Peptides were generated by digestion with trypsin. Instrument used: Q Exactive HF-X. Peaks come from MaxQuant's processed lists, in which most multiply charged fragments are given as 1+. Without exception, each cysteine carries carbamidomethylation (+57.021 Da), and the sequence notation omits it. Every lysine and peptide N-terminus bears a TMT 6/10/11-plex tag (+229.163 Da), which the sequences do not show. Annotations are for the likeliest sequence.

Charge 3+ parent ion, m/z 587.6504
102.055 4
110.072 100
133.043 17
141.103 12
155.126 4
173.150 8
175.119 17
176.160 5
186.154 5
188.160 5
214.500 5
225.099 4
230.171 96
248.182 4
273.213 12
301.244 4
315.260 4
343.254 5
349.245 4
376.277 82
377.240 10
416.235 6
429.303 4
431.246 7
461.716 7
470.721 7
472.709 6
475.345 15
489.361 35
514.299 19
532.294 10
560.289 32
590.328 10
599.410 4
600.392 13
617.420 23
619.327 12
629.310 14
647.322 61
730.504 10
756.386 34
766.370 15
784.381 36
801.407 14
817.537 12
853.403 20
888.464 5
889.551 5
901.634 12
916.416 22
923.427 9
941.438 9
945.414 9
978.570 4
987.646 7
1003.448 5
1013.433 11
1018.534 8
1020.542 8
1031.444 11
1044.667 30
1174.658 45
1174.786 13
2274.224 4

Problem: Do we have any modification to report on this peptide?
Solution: No.

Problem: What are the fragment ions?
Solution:
- 376.277: y1 +K
- 489.361: y2 +I
- 617.420: y3 +Q
- 730.504: y4 +L
- 817.537: y5 +S
- 431.246: b2 +SN
- 560.289: b3 +E
- 647.322: b4 +S
- 784.381: b5 +H
- 472.709: b6 2+ +C
- 1031.444: b7 +S
- 599.410: y3-H2O
- 600.392: y3-NH3
- 629.310: b4-H2O
- 766.370: b5-H2O
- 1013.433: b7-H2O
- 532.294: a3
- 619.327: a4
- 756.386: a5
- 1003.448: a7
- 225.099: internal SH
- 102.055: immonium E
- 110.072: immonium H
- 133.043: immonium C(cam)
- 230.171: cleaved tag

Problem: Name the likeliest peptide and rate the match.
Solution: SNESHCSLQIK
Confidence: 0.99

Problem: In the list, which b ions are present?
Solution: b2, b3, b4, b5, b6 and b7.

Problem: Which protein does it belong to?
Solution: Cap-specific mRNA (nucleoside-2'-O-)-methyltransferase 1 (CMTR1, Q8N1G2), residues 499 to 509.